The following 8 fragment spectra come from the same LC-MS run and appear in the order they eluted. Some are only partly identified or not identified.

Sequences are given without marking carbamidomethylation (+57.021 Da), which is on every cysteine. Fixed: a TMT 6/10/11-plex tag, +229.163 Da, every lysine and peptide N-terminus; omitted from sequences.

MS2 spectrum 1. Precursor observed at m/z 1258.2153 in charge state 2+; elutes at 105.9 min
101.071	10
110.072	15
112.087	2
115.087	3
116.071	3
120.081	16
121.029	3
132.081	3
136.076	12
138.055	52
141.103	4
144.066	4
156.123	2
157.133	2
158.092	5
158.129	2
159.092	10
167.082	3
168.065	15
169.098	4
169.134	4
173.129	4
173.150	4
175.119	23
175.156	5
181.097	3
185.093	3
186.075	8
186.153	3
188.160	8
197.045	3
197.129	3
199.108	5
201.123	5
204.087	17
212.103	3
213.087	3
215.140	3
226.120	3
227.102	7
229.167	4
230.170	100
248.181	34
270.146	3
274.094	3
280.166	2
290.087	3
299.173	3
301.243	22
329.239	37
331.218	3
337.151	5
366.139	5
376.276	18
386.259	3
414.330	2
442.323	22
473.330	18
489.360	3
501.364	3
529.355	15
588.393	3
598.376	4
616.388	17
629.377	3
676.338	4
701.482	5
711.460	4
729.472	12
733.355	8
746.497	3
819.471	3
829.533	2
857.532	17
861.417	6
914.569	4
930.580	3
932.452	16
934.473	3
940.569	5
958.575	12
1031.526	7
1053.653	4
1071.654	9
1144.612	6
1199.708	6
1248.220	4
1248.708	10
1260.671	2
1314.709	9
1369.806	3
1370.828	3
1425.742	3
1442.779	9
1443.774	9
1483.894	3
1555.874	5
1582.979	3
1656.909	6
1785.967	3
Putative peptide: VLSSLQTIQGLLVAQGGASSQAR with an M+2 precursor - very high
Elemental formula: C105[13C]4H190N31[15N]O35; Monoisotopic mass: 2512.4176 Da; Bonds covered: 16 of 22
Peaks accounted for: 101.071 imm Q, 112.087 imm R-NH3, 158.092 y1-NH3+, 175.119 y1+, 230.170 intact tag, 299.173 int. IQG, 301.243 a1+, 329.239 b1+, 414.330 a2+, 442.323 b2+, 501.364 a3+, 529.355 b3+, 588.393 a4+, 598.376 b4-H2O+, 616.388 b4+, 676.338 y7+, 711.460 b5-H2O+, 729.472 b5+, 733.355 y8+, 829.533 a6+, 857.532 b6+, 861.417 y9+, 930.580 a7+, 932.452 y10+, 940.569 b7-H2O+, 958.575 b7+, 1031.526 y11+, 1053.653 b8-H2O+, 1071.654 b8+, 1144.612 y12+, 1199.708 b9+, 1248.220 parent-H2O++, 1248.708 parent-NH3++, 1314.709 y14+, 1369.806 b11+, 1425.742 y15-NH3+, 1442.779 y15+, 1443.774 y15+ isotope, 1555.874 y16+, 1656.909 y17+

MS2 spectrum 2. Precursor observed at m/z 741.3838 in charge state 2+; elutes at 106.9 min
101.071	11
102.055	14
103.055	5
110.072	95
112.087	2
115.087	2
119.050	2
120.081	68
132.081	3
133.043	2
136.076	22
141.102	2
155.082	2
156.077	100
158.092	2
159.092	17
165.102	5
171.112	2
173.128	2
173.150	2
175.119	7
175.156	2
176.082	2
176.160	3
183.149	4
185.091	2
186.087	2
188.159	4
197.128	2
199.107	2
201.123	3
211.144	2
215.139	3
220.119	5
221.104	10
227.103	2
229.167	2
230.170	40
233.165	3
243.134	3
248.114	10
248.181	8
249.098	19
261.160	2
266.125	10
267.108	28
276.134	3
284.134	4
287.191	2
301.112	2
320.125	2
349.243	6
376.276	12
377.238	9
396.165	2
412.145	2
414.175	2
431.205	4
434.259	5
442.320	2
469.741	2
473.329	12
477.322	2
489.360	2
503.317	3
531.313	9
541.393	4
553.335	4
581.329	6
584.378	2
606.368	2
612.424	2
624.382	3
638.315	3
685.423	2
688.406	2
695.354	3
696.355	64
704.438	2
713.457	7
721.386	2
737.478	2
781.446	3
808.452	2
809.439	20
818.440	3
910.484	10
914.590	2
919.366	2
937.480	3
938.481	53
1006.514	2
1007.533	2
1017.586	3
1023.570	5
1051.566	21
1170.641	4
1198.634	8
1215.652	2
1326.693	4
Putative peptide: FGFDIELFQH - very high
Elemental formula: C69[13C]4H101N14[15N]O18; Monoisotopic mass: 1480.7554 Da; Bonds covered: 9 of 9
Peaks accounted for: 101.071 imm Q, 102.055 imm E, 110.072 imm H, 120.081 imm F, 156.077 y1+, 215.139 int. IE-CO, 230.170 intact tag, 233.165 int. LF-CO, 243.134 int. IE, 261.160 int. LF, 266.125 y2-H2O+, 267.108 y2-NH3+, 276.134 int. FQ, 284.134 y2+, 320.125 int. GFD, 349.243 a1+, 377.238 b1+, 414.175 y3-NH3+, 431.205 y3+, 434.259 b2+, 553.335 a3+, 581.329 b3+, 696.355 b4+, 781.446 a5+, 809.439 b5+, 910.484 a6+, 938.481 b6+, 1023.570 a7+, 1051.566 b7+, 1170.641 a8+, 1198.634 b8+, 1326.693 b9+

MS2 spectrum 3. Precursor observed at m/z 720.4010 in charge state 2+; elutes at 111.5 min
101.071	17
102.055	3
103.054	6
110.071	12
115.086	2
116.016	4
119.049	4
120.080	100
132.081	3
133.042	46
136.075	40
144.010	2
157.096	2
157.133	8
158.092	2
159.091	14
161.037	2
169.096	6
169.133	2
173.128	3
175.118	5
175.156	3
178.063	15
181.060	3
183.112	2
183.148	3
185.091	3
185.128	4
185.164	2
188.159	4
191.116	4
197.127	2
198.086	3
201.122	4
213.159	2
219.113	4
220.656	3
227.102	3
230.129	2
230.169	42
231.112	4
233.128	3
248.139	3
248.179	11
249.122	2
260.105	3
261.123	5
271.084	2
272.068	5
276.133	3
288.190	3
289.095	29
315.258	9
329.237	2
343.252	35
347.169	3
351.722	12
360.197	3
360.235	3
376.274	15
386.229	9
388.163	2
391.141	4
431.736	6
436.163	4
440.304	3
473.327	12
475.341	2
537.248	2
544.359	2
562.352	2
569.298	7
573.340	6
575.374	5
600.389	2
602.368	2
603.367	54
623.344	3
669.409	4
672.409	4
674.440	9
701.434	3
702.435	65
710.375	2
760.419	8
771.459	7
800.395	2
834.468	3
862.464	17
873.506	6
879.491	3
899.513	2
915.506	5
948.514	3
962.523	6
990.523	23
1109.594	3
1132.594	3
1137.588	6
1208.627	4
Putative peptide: LPYVCQFAIV with an M+1 precursor - very high
Elemental formula: C66[13C]4H108N13[15N]O16S; Monoisotopic mass: 1437.7893 Da; Bonds covered: 8 of 9
Peaks accounted for: 101.071 imm Q, 120.080 imm F, 133.042 imm C(cam), 136.075 imm Y, 157.133 int. AI-CO, 185.128 int. AI, 191.116 int. FA-CO, 213.159 y2-H2O+, 219.113 int. FA, 230.169 intact tag, 233.128 int. PY-CO, 248.139 int. QF-CO, 260.105 int. VC, 261.123 int. PY, 276.133 int. QF, 289.095 int. CQ, 315.258 a1+, 343.252 b1+, 347.169 int. QFA, 388.163 int. VCQ, 436.163 int. CQF, 440.304 b2+, 575.374 a3+, 603.367 b3+, 674.440 a4+, 702.435 b4+, 834.468 a5+, 862.464 b5+, 962.523 a6+, 990.523 b6+, 1109.594 a7+, 1137.588 b7+, 1208.627 b8+

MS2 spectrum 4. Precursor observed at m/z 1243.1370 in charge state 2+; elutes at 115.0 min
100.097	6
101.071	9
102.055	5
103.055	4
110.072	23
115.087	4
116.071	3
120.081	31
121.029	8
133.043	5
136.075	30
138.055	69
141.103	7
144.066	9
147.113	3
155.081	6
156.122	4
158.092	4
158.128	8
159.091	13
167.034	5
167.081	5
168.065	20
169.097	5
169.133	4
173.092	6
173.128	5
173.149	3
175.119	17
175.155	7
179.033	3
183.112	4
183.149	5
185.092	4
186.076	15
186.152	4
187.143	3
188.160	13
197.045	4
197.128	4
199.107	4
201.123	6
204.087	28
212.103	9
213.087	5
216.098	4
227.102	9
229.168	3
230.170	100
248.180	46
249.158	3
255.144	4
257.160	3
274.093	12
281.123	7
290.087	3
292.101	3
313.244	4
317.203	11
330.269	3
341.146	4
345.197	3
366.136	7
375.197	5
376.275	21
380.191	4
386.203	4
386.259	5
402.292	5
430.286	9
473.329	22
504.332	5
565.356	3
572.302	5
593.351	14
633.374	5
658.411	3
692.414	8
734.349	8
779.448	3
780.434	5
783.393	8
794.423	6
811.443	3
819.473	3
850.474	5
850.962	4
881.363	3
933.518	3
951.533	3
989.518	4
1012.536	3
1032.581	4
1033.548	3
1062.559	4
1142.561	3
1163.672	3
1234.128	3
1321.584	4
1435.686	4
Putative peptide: SIYVSATVILQ[+0.9840]SGSDMVEAER - moderate; or SIYVSATVILQSGSDMVEAER with an M+1 precursor - very low
Either deamidation, or the instrument picked a heavier isotope.
Peaks accounted for, taking the likeliest candidate: 102.055 imm E, 136.075 imm Y, 158.092 y1-NH3+, 175.119 y1+, 230.170 intact tag, 317.203 b1+, 375.197 y3+, 402.292 a2+, 430.286 b2+, 565.356 a3+, 593.351 b3+, 692.414 b4+, 734.349 y6+, 779.448 b5+, 850.474 b6+, 933.518 b7-H2O+, 951.533 b7+, 1032.581 b8-H2O+, 1163.672 b9+, 1234.128 parent-H2O++, 1435.686 y13+

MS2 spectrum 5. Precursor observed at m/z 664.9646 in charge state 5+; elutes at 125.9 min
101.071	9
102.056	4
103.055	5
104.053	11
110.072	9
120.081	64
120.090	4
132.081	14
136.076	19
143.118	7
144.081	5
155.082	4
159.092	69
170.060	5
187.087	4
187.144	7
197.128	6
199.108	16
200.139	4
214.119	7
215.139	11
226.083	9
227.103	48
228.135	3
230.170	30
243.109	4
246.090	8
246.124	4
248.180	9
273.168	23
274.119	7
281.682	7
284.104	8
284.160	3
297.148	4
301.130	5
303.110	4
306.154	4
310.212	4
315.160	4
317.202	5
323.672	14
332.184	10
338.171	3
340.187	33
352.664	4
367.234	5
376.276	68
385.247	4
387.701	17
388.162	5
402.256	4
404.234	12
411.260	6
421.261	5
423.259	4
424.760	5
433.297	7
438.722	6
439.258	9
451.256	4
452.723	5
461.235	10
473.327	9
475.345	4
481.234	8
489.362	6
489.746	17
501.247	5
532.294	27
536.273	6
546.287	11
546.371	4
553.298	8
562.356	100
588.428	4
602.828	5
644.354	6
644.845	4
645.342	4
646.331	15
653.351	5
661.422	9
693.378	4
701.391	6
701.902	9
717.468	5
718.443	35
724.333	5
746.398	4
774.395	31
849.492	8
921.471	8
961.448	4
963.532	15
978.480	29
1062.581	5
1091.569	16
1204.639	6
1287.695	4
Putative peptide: SSQNQFGILTLSWNIPELVNMGVWK with an M+1 precursor - high
Elemental formula: C147[13C]8H241N35[15N]2O41S; Monoisotopic mass: 3318.7840 Da; Bonds covered: 16 of 24
Peaks accounted for: 101.071 imm Q, 102.056 imm E, 104.053 imm M, 120.081 imm F, 159.092 imm W, 187.144 int. LT-CO, 197.128 int. LT-H2O, 199.108 int. PE-CO, 200.139 int. NI-CO, 214.119 int. VN, 215.139 int. LT, 227.103 int. PE, 228.135 int. NI, 230.170 intact tag, 243.109 int. QN, 246.090 int. NM, 246.124 int. SW-CO, 273.168 y2-NH3++, 274.119 int. SW, 281.682 y2++, 301.130 int. WN, 303.110 int. NMG, 317.202 b1+, 340.187 int. IPE, 376.276 y1+, 385.247 int. GILT, 388.162 int. SWN, 404.234 b2+, 439.258 int. PELV, 501.247 int. LSWN, 532.294 b3+, 553.298 int. PELVN, 562.356 y2+, 644.354 y9-NH3++, 646.331 b4+, 661.422 y3+, 701.391 y10++, 718.443 y4+, 746.398 a5+, 774.395 b5+, 849.492 y5+, 921.471 b6+, 961.448 b7-NH3+, 963.532 y6+, 978.480 b7+, 1091.569 b8+, 1204.639 b9+, 1287.695 b10-H2O+

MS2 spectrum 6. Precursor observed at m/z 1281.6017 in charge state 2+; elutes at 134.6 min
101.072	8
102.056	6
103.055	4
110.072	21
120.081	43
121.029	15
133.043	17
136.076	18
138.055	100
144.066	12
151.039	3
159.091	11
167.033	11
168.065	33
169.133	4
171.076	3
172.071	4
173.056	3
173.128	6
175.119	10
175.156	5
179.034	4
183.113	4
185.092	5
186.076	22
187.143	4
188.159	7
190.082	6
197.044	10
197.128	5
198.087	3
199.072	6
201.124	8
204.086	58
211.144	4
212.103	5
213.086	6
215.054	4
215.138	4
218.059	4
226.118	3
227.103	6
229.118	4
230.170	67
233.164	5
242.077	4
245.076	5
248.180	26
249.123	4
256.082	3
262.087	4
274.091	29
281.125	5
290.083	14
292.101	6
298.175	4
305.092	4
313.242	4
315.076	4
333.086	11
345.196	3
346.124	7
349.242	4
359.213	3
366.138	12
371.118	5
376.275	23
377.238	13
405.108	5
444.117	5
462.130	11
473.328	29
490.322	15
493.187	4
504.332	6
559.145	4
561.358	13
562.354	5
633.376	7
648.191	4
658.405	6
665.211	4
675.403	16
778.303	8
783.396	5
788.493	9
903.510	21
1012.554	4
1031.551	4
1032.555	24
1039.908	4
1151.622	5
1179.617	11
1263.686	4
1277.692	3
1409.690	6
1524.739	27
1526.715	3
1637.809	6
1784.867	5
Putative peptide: FLANLDEFTEDIFLN[+0.9840]GCENA - low; or FLANLDEFTEDIFLNGCEN[+0.9840]A - very low
Peaks accounted for, taking the likeliest candidate: 102.056 imm E, 120.081 imm F, 133.043 imm C(cam), 230.170 intact tag, 333.086 int. N[+0.9840]GC, 346.124 int. TED, 349.242 a1+, 377.238 b1+, 462.130 int. N[+0.9840]GCE, 490.322 b2+, 561.358 b3+, 648.191 y6-NH3+, 665.211 y6+, 675.403 b4+, 778.303 y7+, 788.493 b5+, 903.510 b6+, 1032.555 b7+, 1151.622 a8+, 1179.617 b8+, 1524.739 b11+, 1637.809 b12+, 1784.867 b13+

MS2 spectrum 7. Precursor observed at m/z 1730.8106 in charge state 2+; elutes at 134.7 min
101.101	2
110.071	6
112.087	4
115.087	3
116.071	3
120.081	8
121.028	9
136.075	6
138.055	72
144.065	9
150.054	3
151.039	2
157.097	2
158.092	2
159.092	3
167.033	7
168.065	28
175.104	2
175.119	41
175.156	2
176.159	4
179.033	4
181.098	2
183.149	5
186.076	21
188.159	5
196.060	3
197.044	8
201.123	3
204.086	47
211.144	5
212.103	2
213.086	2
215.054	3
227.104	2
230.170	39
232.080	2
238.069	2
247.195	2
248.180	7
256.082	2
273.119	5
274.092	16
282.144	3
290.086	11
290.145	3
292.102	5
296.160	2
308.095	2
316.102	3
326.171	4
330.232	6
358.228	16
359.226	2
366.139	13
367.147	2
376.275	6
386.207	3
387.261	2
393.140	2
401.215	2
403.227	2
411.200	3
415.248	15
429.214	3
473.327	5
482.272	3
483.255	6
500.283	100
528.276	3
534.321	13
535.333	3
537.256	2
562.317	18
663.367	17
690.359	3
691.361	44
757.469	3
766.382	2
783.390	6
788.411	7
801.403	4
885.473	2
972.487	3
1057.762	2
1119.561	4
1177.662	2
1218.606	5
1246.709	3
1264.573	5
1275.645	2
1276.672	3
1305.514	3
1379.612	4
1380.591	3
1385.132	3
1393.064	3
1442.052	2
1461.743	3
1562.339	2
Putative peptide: QGFEPPSFVGWFLGWDDNYWSVDPLDR with an M+2 precursor - low; or QGFEPPSFVGWFLGWDDN[+0.9840]YWSVDPLDR with an M+1 precursor - low
Either deamidation, or the instrument picked a heavier isotope.
Peaks accounted for, taking the likeliest candidate: 112.087 imm R-NH3, 120.081 imm F, 136.075 imm Y, 157.097 int. VG, 158.092 y1-NH3+, 159.092 imm W, 175.119 y1+, 183.149 int. PL-CO, 211.144 int. PL, 213.086 int. DP, 227.104 int. EP, 230.170 intact tag, 273.119 y2-NH3+, 282.144 int. PPS, 290.145 y2+, 326.171 int. DPL, 330.232 a1+, 358.228 b1+, 386.207 y3-NH3+, 387.261 a2+, 393.140 int. DNY, 403.227 y3+, 415.248 b2+, 429.214 int. PPSF, 482.272 y4-H2O+, 483.255 y4-NH3+, 500.283 y4+, 528.276 int. PPSFV, 534.321 a3+, 562.317 b3+, 663.367 a4+, 691.361 b4+, 783.390 y7-H2O+, 788.411 b5+, 801.403 y7+, 885.473 b6+, 972.487 b7+, 1119.561 b8+, 1264.573 y10+, 1275.645 b10+, 1379.612 y11+, 1461.743 b11+

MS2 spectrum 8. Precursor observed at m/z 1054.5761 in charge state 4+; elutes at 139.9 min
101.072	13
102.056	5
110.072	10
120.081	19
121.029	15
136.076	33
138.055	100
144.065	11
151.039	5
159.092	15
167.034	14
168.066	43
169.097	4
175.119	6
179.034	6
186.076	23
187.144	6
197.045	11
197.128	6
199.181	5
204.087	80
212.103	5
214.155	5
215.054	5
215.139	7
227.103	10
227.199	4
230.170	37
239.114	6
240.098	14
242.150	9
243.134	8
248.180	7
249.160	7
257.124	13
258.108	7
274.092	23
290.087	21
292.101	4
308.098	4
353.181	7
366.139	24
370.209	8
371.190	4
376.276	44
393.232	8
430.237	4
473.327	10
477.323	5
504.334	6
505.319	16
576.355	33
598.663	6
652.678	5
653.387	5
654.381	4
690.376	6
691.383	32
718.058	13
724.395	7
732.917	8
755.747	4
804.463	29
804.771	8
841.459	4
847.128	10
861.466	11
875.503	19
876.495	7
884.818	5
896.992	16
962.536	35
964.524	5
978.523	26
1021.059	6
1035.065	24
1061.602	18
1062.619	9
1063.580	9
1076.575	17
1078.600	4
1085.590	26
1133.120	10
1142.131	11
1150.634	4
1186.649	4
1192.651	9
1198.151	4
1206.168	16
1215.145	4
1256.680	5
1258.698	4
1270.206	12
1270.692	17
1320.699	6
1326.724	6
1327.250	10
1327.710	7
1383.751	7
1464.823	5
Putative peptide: YIFHSFIERLWAYLTIQQLLEQMVSALDAEK with an M+1 precursor - very high
Elemental formula: C192[13C]8H307N43[15N]2O52S; Monoisotopic mass: 4213.2692 Da; Bonds covered: 21 of 30
Peaks accounted for: 101.072 imm Q, 102.056 imm E, 110.072 imm H, 120.081 imm F, 136.076 imm Y, 159.092 imm W, 187.144 int. LT-CO, 197.128 int. LT-H2O, 214.155 int. IQ-CO, 215.139 int. LT, 230.170 intact tag, 240.098 int. EQ-H2O, 242.150 int. IQ, 243.134 int. IE, 257.124 int. QQ, 258.108 int. EQ, 353.181 int. LEQ-H2O, 370.209 int. IQQ, 371.190 int. LEQ, 376.276 y1+, 393.232 b1+, 430.237 b5-H2O++, 505.319 y2+, 576.355 y3+, 652.678 b13+++, 653.387 b3+, 690.376 b14+++, 691.383 y4+, 804.463 y5+, 847.128 b18+++, 861.466 b11++, 875.503 y6+, 884.818 b19+++, 896.992 b12++, 962.536 y7+, 978.523 b13++, 1035.065 b14++, 1061.602 y8+, 1076.575 b15-H2O++, 1085.590 b15++, 1133.120 b16-H2O++, 1142.131 b16++, 1192.651 y9+, 1206.168 b17++, 1320.699 y10+, 1326.724 b19++

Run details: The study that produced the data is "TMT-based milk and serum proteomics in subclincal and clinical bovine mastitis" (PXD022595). Organism: Bos taurus. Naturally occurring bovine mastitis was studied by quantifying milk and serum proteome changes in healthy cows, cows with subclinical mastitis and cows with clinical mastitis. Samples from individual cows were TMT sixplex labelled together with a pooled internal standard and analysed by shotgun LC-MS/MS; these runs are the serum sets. Conditions of this sample: material: serum. Protease for the digest: trypsin. Instrument for these spectra: Q Exactive.